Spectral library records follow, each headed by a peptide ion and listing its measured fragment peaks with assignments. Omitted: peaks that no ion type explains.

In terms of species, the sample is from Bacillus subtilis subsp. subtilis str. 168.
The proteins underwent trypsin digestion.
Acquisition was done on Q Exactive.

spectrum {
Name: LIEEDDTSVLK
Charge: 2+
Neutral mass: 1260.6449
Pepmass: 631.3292
102.06[3] (immonium E)
129.10[9] (y1-H2O)
130.09[6] (y1-NH3)
147.11[11] (y1)
199.18[100] (a2)
227.18[18] (b2)
260.20[10] (y2)
359.27[3] (y3)
446.30[5] (y4)
547.34[7] (y5)
777.40[8] (y7)
906.44[13] (y8)
1017.47[8] (y9-H2O)
1035.48[45] (y9)
}
How sure: near certain